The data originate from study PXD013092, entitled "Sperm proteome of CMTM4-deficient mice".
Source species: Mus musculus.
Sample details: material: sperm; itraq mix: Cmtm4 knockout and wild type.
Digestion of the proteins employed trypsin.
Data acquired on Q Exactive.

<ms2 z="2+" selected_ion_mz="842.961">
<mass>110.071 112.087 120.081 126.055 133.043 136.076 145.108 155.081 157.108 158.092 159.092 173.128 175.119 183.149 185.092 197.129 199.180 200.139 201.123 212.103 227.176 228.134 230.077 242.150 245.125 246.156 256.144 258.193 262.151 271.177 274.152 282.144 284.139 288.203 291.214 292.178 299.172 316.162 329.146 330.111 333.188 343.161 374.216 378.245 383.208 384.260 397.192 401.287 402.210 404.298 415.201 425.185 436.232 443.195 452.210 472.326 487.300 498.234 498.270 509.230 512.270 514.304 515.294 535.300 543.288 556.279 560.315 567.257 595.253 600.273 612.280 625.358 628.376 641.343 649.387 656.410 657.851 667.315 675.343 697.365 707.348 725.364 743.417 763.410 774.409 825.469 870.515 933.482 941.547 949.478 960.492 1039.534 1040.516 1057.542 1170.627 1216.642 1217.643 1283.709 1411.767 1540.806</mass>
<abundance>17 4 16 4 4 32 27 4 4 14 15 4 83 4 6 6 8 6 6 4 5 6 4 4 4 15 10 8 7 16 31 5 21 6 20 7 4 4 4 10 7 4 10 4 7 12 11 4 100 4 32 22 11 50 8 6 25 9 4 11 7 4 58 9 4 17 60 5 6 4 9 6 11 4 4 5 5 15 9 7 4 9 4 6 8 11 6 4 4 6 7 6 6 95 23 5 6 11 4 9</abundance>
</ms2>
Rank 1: [+144.1021]-EQILPWVDNIASR (0.99)
PTMs: an iTRAQ 4-plex tag on the N-terminus
Calculated mass: 1683.9066 Da
Intensity explained: 60%
Bond coverage: 11 of 12
Protein: Maestro heat-like repeat family member 4 (Mroh4, A0A5F8MPT5)
Position in protein: 123-135
Protein's organism: Mus musculus
Ion assignments: y1 +R at 175.12 | y2 +S at 262.15 | y3 +A at 333.19 | y5 +NI at 560.32 | y6 +D at 675.34 | y7 +V at 774.41 | y8 +W at 960.49 | y9 +P at 1057.54 | y10 +L at 1170.63 | y11 +I at 1283.71 | y12 +Q at 1411.77 | b1 +[+144.1021]-E at 274.15 | b2 +Q at 402.21 | b3 +I at 515.29 | b4 +L at 628.38 | y1-H2O at 157.11 | y1-NH3 at 158.09 | y2-NH3 at 245.13 | y3-NH3 at 316.16 | y5-NH3 at 543.29 | y9-H2O at 1039.53 | y9-NH3 at 1040.52 | b3-NH3 at 498.27 | a1 at 246.16 | a2 at 374.22 | a3 at 487.30 | internal IL-CO at 199.18 | internal NI-CO at 200.14 | internal IL at 227.18 | internal NI at 228.13 | internal DN at 230.08 | internal QI at 242.15 | internal PW-CO at 256.14 | internal PW at 284.14 | internal NIA at 299.17 | internal VDN at 329.15 | internal DNI at 343.16 | internal PWV at 383.21 | internal PWVD at 498.23 | internal PWVDN at 612.28 | internal PWVDNI at 725.36 | imm R-NH3 at 112.09 | imm W at 159.09 | tag ion at 145.11